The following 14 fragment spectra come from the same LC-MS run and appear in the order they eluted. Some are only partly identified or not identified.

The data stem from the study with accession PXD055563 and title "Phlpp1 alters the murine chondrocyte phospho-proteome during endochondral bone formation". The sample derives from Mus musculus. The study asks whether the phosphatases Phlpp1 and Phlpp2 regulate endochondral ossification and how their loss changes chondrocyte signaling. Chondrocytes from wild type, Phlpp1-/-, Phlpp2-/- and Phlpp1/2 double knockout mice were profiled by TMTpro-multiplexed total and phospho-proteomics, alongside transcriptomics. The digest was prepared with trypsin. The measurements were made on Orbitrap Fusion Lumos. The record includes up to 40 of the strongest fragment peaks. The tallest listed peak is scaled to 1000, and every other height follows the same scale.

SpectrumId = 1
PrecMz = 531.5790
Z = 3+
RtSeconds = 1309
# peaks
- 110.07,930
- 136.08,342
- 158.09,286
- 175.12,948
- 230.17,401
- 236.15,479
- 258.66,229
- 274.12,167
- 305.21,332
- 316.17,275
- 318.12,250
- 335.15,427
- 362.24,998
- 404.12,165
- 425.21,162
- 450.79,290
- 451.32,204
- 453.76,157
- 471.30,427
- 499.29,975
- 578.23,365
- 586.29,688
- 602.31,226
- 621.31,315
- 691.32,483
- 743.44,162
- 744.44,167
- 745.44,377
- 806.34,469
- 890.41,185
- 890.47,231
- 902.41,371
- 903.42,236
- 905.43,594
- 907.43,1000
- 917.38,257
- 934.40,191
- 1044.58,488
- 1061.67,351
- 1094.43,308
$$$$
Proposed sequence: (+304.21)-GHC(+57.02)QDINEC(+57.02)R
Match confidence: 0.99
Taxon: Mus musculus; Precursor neutral mass: 1591.715 Da
Matched peaks: imm. H (110.07) | y1-NH3 (158.09) | y1 (175.12) | cleaved tag (305.21) | y2-NH3 (318.12) | y2 (335.15) | b1 (362.24) | internal-C(+57.02)QD (404.12) | a2 (471.30) | b2 (499.29) | y4 (578.23) | y5 (691.32) | y6 (806.34) | b5 (902.41) | y7-NH3 (917.38) | y7 (934.40) | y8 (1094.43)

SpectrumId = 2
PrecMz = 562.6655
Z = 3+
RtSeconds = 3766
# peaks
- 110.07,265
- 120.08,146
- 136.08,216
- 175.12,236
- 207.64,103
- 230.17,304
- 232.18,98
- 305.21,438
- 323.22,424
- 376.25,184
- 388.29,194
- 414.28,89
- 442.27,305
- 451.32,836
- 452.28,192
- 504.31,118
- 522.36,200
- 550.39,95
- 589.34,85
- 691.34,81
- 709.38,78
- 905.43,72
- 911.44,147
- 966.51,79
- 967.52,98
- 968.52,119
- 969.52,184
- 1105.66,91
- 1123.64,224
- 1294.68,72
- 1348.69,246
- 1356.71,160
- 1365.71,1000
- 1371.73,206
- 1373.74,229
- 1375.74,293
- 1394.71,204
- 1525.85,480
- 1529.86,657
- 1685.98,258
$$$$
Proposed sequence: (+304.21)-FEQLK(+304.21)QER
Match confidence: 0.90
Taxon: Mus musculus; Precursor neutral mass: 1684.975 Da
Matched peaks: imm. F (120.08) | y1 (175.12) | cleaved tag (305.21) | b1 (452.28) | b3 (709.38) | y6 (1105.66) | precursor (1685.98)

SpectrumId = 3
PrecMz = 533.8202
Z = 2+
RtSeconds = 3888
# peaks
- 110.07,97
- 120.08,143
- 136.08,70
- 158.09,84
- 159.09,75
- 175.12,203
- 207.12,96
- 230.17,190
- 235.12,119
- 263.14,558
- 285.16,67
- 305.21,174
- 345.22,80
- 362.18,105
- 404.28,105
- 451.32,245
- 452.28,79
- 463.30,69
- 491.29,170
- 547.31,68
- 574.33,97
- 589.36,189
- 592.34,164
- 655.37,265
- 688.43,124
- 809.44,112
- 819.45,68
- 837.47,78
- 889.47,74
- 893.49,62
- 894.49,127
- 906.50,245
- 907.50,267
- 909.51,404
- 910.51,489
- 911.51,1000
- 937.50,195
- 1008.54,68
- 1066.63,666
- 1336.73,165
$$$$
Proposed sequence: (+304.21)-VQGVFGR
Match confidence: 0.90
Taxon: Mus musculus; Precursor neutral mass: 1065.626 Da
Matched peaks: imm. F (120.08) | y1-NH3 (158.09) | y1 (175.12) | cleaved tag (305.21) | y3-NH3 (362.18) | b1 (404.28) | b3 (589.36) | b4 (688.43) | precursor (1066.63)

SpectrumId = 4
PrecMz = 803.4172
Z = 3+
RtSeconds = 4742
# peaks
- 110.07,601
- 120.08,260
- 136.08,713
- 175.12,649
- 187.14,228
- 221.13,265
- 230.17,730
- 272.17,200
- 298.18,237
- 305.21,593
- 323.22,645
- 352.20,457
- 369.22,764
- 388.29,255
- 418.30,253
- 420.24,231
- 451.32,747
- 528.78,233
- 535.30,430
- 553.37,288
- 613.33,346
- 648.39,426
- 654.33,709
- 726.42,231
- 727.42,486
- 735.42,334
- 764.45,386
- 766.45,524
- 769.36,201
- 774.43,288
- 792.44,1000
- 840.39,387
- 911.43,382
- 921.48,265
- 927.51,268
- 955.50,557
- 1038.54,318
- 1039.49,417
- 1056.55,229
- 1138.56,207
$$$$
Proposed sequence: (+304.21)-ETISGYTLTVQAADNGNPPR
Match confidence: 0.99
Taxon: Mus musculus; Precursor neutral mass: 2407.230 Da
Matched peaks: imm. Y (136.08) | y1 (175.12) | y2 (272.17) | cleaved tag (305.21) | y3-NH3 (352.20) | y3 (369.22) | b2 (535.30) | b3 (648.39) | y6 (654.33) | b4 (735.42) | a5 (764.45) | y7 (769.36) | b5-H2O (774.43) | b5 (792.44) | y8 (840.39) | y9 (911.43) | a6 (927.51) | b6 (955.50) | b7-H2O (1038.54) | y10 (1039.49) | b7 (1056.55) | y11 (1138.56)

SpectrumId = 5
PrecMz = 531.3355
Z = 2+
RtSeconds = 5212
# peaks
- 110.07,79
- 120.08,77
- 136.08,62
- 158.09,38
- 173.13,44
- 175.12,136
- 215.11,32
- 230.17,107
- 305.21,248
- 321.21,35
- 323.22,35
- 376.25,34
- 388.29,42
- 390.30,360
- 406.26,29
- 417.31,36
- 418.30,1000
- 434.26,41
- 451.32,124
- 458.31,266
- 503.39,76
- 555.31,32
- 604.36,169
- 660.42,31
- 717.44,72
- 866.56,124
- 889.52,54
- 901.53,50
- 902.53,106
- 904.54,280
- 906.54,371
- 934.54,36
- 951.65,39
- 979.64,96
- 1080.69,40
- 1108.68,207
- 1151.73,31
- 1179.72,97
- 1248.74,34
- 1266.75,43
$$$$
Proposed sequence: (+304.21)-ALDLLGR
Match confidence: 0.75
Close rivals: (+304.21)-AIDLLGR, probability 0.10; (+304.21)-AVEIGLR, probability 0.05
Precursor neutral mass: 1060.656 Da
Matched peaks under the best match: y1-NH3 (158.09) | y1 (175.12) | y2-NH3 (215.11) | cleaved tag (305.21) | b1 (376.25) | y4 (458.31) | b3 (604.36) | b4 (717.44)

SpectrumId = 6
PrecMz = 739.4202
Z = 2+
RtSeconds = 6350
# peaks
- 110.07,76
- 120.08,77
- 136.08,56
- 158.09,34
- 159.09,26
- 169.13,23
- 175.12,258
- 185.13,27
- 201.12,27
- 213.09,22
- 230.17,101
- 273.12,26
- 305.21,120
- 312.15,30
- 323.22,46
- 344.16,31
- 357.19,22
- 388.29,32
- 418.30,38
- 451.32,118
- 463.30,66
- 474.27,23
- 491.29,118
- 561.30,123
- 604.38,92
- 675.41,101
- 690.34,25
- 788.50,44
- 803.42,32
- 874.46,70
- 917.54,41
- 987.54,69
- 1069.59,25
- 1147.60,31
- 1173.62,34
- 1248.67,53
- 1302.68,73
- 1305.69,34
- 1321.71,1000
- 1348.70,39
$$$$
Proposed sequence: (+304.21)-WIAIESLADR
Match confidence: 0.99
Precursor neutral mass: 1476.826 Da
Matched peaks: y1-NH3 (158.09) | imm. W (159.09) | y1 (175.12) | y2-NH3 (273.12) | cleaved tag (305.21) | y3-NH3 (344.16) | a1 (463.30) | y4 (474.27) | b1 (491.29) | y5 (561.30) | b2 (604.38) | b3 (675.41) | y6 (690.34) | b4 (788.50) | y7 (803.42) | y8 (874.46) | b5 (917.54) | y9 (987.54)

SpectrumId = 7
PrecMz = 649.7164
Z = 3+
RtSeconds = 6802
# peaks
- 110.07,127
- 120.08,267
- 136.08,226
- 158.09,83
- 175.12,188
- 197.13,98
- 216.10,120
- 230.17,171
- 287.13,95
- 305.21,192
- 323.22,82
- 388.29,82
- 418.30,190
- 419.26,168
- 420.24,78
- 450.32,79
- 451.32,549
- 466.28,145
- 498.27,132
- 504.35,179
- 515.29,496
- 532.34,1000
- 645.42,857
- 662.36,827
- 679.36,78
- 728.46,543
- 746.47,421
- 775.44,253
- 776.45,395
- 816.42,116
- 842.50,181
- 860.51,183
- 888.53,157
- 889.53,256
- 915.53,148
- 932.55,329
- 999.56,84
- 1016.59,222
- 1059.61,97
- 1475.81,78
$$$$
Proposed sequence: (+304.21)-GGLLTNAQLLFGPSVR
Match confidence: 0.99
Taxon: Mus musculus; Precursor neutral mass: 1946.127 Da
Matched peaks: imm. F (120.08) | y1-NH3 (158.09) | y1 (175.12) | internal-TN (216.10) | internal-TNA (287.13) | cleaved tag (305.21) | b2 (419.26) | y5-NH3 (498.27) | a3 (504.35) | y5 (515.29) | b3 (532.34) | b4 (645.42) | y6 (662.36) | b5-H2O (728.46) | b5 (746.47) | y7 (775.44) | b6-H2O (842.50) | b6 (860.51) | y8 (888.53) | y9-NH3 (999.56) | y9 (1016.59) | b8 (1059.61)

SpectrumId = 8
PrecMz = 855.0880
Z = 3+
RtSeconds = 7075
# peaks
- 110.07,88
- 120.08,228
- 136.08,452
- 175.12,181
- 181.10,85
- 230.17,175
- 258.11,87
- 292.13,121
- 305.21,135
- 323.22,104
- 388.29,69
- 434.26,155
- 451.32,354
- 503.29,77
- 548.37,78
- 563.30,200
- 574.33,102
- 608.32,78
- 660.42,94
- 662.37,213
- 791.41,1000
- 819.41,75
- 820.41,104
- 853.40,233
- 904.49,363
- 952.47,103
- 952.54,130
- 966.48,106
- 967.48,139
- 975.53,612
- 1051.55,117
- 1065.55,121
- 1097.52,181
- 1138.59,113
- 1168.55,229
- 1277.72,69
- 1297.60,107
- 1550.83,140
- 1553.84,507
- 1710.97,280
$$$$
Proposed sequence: (+304.21)-EEVELAYQEAMFNMATLNR
Match confidence: 0.99
Taxon: Mus musculus; Precursor neutral mass: 2562.242 Da
Matched peaks: imm. F (120.08) | imm. Y (136.08) | y1 (175.12) | internal-QE (258.11) | internal-YQ (292.13) | cleaved tag (305.21) | b1 (434.26) | y4 (503.29) | b2 (563.30) | y5 (574.33) | b3 (662.37) | b4 (791.41) | y7 (819.41) | b5 (904.49) | y8 (966.48) | b6 (975.53) | y9 (1097.52) | b7 (1138.59) | y10 (1168.55) | y11 (1297.60)
Likely co-fragmented peptide: (+304.21)-SSEMNVLIPTEGGDFNEFPVPEQFK(+304.21), charge 4, m/z 855.69; its peaks: y1 (451.32) | b3 (608.32) | b5 (853.40) | b6 (952.47) | y5 (952.54) | b7 (1065.55)

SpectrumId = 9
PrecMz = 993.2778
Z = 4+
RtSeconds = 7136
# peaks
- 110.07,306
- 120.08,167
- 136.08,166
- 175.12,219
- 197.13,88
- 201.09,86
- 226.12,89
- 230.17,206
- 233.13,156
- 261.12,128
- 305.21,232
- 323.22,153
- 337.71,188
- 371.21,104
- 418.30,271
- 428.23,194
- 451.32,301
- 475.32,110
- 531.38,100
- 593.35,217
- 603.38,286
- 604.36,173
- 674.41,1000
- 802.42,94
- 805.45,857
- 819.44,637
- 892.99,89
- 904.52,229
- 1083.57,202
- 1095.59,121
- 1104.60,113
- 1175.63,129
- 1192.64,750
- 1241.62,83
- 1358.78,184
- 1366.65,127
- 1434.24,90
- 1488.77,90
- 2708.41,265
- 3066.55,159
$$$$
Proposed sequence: (+304.21)-LGQAMVAEASPSSDIFRPGFDLALPYLPEAHPLR
Match confidence: 0.45
Close rivals: (+304.21)-LGQAMVAEASPSSDIFRPGFDIALPYLPEAHPLR, probability 0.45
Leucine and isoleucine cannot be told apart here.
Precursor neutral mass: 3969.082 Da
Matched peaks under the best match: imm. H (110.07) | imm. F (120.08) | imm. Y (136.08) | y1 (175.12) | internal-AE (201.09) | internal-PY-CO (233.13) | internal-PY (261.12) | cleaved tag (305.21) | b1 (418.30) | b2 (475.32) | y5 (593.35) | b3 (603.38) | b4 (674.41) | y7-NH3 (802.42) | b5 (805.45) | y7 (819.44) | b6 (904.52) | y9 (1095.59) | b8 (1104.60) | b9 (1175.63) | y10 (1192.64) | y24 (2708.41) | y28 (3066.55)

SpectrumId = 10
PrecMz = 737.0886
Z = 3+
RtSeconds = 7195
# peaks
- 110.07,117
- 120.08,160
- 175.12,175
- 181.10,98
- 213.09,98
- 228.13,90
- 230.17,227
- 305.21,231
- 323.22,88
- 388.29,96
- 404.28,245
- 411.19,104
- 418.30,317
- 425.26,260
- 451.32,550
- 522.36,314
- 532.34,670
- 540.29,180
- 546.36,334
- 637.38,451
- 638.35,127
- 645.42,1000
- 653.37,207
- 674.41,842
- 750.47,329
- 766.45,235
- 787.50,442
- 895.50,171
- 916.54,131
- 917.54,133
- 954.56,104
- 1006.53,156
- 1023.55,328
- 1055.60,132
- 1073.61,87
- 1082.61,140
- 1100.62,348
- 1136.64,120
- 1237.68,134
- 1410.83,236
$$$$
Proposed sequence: (+304.21)-VQLPTETLQELLDLHR
Match confidence: 0.99
Taxon: Mus musculus; Precursor neutral mass: 2208.244 Da
Matched peaks: imm. H (110.07) | y1 (175.12) | cleaved tag (305.21) | b1 (404.28) | y3 (425.26) | b2 (532.34) | y4 (540.29) | b3 (645.42) | y5 (653.37) | y6 (766.45) | y7 (895.50) | b6-H2O (954.56) | y8-NH3 (1006.53) | y8 (1023.55) | b7-H2O (1055.60) | b7 (1073.61) | y9 (1136.64) | y10 (1237.68)
Likely co-fragmented peptide: (+304.21)-IQQIETTLNILDAK(+304.21), charge 3, m/z 736.77; its peaks: y1 (451.32) | y2 (522.36) | b2 (546.36) | y3 (637.38) | b3 (674.41) | y4 (750.47) | b4 (787.50) | b5 (916.54)

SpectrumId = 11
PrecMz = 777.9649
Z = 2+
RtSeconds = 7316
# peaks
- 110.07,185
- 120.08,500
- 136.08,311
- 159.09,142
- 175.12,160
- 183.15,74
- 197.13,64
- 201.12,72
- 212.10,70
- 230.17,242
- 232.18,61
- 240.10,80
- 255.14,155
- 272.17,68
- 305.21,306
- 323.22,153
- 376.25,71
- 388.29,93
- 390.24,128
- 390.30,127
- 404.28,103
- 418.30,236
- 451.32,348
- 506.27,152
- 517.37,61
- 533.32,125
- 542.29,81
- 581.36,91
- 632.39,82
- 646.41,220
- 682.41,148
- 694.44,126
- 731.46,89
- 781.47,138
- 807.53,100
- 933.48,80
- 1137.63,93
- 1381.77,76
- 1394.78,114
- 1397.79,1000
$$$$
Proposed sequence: (+304.21)-IYLILEYAPR
Match confidence: 0.99
Taxon: Mus musculus; Precursor neutral mass: 1553.915 Da
Matched peaks: imm. Y (136.08) | y1 (175.12) | y2-NH3 (255.14) | y2 (272.17) | cleaved tag (305.21) | internal-YLI (390.24) | a1 (390.30) | b1 (418.30) | y4 (506.27) | b2 (581.36) | b3 (694.44) | b4 (807.53) | y9 (1137.63)

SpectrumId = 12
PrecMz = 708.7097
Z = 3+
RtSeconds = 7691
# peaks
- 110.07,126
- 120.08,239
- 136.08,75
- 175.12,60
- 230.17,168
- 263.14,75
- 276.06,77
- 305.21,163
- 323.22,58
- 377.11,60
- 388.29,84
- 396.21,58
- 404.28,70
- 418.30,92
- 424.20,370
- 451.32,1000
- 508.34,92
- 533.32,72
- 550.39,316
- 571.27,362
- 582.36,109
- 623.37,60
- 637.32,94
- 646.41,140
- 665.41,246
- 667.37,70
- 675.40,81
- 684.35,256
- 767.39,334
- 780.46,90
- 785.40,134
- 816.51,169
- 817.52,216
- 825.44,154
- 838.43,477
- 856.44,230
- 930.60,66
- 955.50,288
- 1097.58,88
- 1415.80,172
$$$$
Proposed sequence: (+42.01)-MLHFLTAVVGSTC(+57.02)DVK(+304.21)
Match confidence: 0.99
Taxon: Mus musculus; Precursor neutral mass: 2123.107 Da
Matched peaks: imm. H (110.07) | imm. F (120.08) | internal-C(+57.02)D (276.06) | cleaved tag (305.21) | internal-TC(+57.02)D (377.11) | a3 (396.21) | b3 (424.20) | y1 (451.32) | y2 (550.39) | b4 (571.27) | y3 (665.41) | b5 (684.35) | b6-H2O (767.39) | b6 (785.40) | y4 (825.44) | b7-H2O (838.43) | b7 (856.44) | b8 (955.50)

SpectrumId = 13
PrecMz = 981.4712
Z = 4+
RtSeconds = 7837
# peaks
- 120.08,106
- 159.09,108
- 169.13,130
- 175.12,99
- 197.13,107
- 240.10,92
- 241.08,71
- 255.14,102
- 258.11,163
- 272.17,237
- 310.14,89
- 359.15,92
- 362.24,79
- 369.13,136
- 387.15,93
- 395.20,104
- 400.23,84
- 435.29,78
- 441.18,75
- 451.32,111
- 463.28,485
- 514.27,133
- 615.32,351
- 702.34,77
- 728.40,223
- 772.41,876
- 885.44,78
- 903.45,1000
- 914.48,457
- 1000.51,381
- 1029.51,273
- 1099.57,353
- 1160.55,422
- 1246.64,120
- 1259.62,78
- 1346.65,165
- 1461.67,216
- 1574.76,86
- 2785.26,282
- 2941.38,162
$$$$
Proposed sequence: (+304.21)-GTPPDMPVFTEQMVQEEQIDSVMDWLTNQPR
Match confidence: 0.99
Taxon: Mus musculus; Precursor neutral mass: 3921.856 Da
Matched peaks: imm. F (120.08) | imm. W (159.09) | internal-PV-CO (169.13) | y1 (175.12) | internal-PV (197.13) | internal-EQ-H2O (240.10) | y2-NH3 (255.14) | internal-EQ (258.11) | y2 (272.17) | internal-PPD (310.14) | internal-TEQ (359.15) | b1 (362.24) | internal-QEE (387.15) | y3 (400.23) | a2 (435.29) | internal-PPDM (441.18) | b2 (463.28) | y4 (514.27) | y5 (615.32) | internal-PVFTEQ (702.34) | y6 (728.40) | b5 (772.41) | b6-H2O (885.44) | b6 (903.45) | y7 (914.48) | b7 (1000.51) | y8 (1029.51) | b8 (1099.57) | y9 (1160.55) | b9 (1246.64) | y10 (1259.62) | y11 (1346.65) | y12 (1461.67) | y13 (1574.76)

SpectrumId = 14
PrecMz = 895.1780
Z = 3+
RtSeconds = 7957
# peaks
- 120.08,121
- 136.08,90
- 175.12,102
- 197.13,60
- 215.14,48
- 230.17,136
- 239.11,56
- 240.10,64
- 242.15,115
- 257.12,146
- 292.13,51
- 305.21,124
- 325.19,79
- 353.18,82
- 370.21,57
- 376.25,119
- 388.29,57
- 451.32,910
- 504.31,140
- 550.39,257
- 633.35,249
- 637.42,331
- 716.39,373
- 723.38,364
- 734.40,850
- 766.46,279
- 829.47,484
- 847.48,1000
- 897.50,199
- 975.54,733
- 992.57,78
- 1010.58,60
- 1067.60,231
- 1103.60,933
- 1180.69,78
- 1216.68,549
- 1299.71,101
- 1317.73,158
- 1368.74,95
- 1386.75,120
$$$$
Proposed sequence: (+304.21)-AQETLQQLTSVLGLMESVK(+304.21)
Match confidence: 0.99
Taxon: Mus musculus; Precursor neutral mass: 2682.512 Da
Matched peaks: internal-TL-H2O (197.13) | internal-TL (215.14) | internal-LQ (242.15) | internal-QQ (257.12) | cleaved tag (305.21) | internal-LQQ (370.21) | b1 (376.25) | y1 (451.32) | b2 (504.31) | y2 (550.39) | b3 (633.35) | y3 (637.42) | b4-H2O (716.39) | b4 (734.40) | y4 (766.46) | b5-H2O (829.47) | b5 (847.48) | y5 (897.50) | b6 (975.54) | y6-H2O (992.57) | y6 (1010.58) | y7 (1067.60) | b7 (1103.60) | y8 (1180.69) | b8 (1216.68) | b9-H2O (1299.71) | b9 (1317.73) | b10-H2O (1386.75)